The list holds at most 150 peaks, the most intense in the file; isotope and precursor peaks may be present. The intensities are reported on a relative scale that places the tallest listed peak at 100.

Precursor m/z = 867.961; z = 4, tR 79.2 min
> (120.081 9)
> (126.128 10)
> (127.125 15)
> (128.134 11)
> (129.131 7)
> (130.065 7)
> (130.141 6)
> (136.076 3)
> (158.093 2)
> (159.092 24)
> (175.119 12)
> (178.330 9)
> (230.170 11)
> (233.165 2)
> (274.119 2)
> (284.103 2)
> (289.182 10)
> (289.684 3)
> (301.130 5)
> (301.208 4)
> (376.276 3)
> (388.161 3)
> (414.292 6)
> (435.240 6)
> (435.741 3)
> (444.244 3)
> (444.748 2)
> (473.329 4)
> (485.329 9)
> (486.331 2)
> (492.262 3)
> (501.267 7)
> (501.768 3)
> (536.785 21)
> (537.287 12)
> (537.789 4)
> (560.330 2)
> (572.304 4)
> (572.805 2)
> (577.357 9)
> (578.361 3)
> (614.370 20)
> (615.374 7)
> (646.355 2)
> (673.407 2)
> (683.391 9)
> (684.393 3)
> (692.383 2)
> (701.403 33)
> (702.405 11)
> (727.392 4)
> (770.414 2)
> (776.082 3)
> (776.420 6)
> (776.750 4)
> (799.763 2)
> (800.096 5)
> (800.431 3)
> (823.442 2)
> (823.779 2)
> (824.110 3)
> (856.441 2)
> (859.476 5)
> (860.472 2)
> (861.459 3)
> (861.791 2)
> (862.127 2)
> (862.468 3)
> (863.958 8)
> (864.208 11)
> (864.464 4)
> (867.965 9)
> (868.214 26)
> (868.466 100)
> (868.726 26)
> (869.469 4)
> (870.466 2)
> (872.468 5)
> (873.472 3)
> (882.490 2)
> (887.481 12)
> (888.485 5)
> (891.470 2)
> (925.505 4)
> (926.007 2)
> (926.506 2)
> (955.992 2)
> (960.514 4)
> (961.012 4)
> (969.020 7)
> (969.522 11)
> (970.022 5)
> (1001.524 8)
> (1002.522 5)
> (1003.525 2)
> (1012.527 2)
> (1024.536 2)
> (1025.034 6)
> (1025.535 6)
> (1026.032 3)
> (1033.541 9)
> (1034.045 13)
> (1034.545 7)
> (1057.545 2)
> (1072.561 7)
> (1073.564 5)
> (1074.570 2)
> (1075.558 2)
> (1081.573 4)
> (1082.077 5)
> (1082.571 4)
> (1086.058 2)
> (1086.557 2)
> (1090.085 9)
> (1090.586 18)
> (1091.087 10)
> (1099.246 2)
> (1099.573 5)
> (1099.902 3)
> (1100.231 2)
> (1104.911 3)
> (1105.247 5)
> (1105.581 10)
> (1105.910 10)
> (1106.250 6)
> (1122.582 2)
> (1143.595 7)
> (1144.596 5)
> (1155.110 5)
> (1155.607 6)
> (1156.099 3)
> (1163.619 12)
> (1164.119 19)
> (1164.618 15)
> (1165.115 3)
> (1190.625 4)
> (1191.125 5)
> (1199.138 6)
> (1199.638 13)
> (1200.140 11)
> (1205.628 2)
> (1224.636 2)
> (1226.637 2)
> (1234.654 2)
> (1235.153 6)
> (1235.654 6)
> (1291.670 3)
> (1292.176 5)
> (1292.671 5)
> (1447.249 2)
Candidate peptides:
* (tmt)-ALAESWNAAFLESSAK(tmt)ENQTAVDVFRR (firm)
Molecular formula: C148[13C]8H244N40[15N]2O47
Calculated monoisotopic mass: 3467.8203 Da
Bond coverage: 17 of 26
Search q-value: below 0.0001
Protein: GTP-binding protein Rheb (RHEB, Q15382)
Location: 136-162
Protein's organism: Homo sapiens
Observed mass: 3467.815 Da
Residues the ladder does not order: S14-E17, N18-V22, V24-R26
Interpreted peaks: [(120.081, "Imm-F"), (126.128, "tag reporter"), (127.125, "tag reporter"), (128.134, "tag reporter"), (129.131, "tag reporter"), (130.141, "tag reporter"), (158.093, "y1-NH3"), (159.092, "Imm-W"), (175.119, "y1"), (230.170, "intact tag"), (274.119, "internal SW"), (289.182, "y4 2+"), (289.684, "y4 2+ isotope"), (301.130, "internal WN"), (301.208, "b1"), (388.161, "internal SWN"), (414.292, "b2"), (485.329, "b3"), (486.331, "b3 isotope"), (560.330, "y4-NH3"), (577.357, "y4"), (578.361, "y4 isotope"), (614.370, "b4"), (615.374, "b4 isotope"), (646.355, "y15 3+"), (673.407, "a5"), (683.391, "b5-H2O"), (684.393, "b5-H2O isotope"), (692.383, "y5"), (701.403, "b5"), (702.405, "b5 isotope"), (776.082, "y18 3+"), (776.420, "y18 3+ isotope"), (776.750, "y18 3+ 2nd isotope"), (799.763, "y19 3+"), (800.096, "y19 3+ isotope"), (800.431, "y19 3+ 2nd isotope"), (823.442, "y20 3+"), (823.779, "y20 3+ isotope"), (824.110, "y20 3+ 2nd isotope"), (861.459, "y21 3+"), (861.791, "y21 3+ isotope"), (862.127, "y21 3+ 2nd isotope"), (862.468, "y21 3+ 3rd isotope"), (867.965, "p 4+"), (868.214, "p 4+ isotope"), (868.466, "p 4+ 2nd isotope"), (887.481, "b6"), (888.485, "b6 isotope"), (925.505, "y14 2+"), (926.007, "y14 2+ isotope"), (926.506, "y14 2+ 2nd isotope"), (960.514, "y15-NH3 2+"), (961.012, "y15-NH3 2+ isotope"), (969.020, "y15 2+"), (969.522, "y15 2+ isotope"), (970.022, "y15 2+ 2nd isotope"), (1001.524, "b7"), (1002.522, "b7 isotope"), (1003.525, "b7 2nd isotope"), (1024.536, "y16-H2O 2+"), (1025.034, "y16-NH3 2+"), (1025.535, "y16-NH3 2+ isotope"), (1026.032, "y16-NH3 2+ 2nd isotope"), (1033.541, "y16 2+"), (1034.045, "y16 2+ isotope"), (1034.545, "y16 2+ 2nd isotope"), (1072.561, "b8"), (1073.564, "b8 isotope"), (1074.570, "b8 2nd isotope"), (1081.573, "y17-NH3 2+"), (1082.077, "y17-NH3 2+ isotope"), (1082.571, "y17-NH3 2+ 2nd isotope"), (1090.085, "y17 2+"), (1090.586, "y17 2+ isotope"), (1091.087, "y17 2+ 2nd isotope"), (1143.595, "b9"), (1144.596, "b9 isotope"), (1155.110, "y18-NH3 2+"), (1155.607, "y18-NH3 2+ isotope"), (1163.619, "y18 2+"), (1164.119, "y18 2+ isotope"), (1164.618, "y18 2+ 2nd isotope"), (1165.115, "y18 2+ 3rd isotope"), (1190.625, "y19-NH3 2+"), (1191.125, "y19-NH3 2+ isotope"), (1199.138, "y19 2+"), (1199.638, "y19 2+ isotope"), (1200.140, "y19 2+ 2nd isotope"), (1205.628, "y10"), (1234.654, "y20 2+"), (1235.153, "y20 2+ isotope"), (1235.654, "y20 2+ 2nd isotope"), (1291.670, "y21 2+"), (1292.176, "y21 2+ isotope"), (1292.671, "y21 2+ 2nd isotope")]

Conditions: Organism: Homo sapiens. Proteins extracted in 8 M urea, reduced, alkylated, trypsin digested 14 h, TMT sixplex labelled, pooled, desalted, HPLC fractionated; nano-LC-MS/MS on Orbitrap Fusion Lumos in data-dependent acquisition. Experimental condition: material: cultured cells. The protease used was trypsin. The instrument was Orbitrap Fusion Lumos, and the fragmentation method was HCD.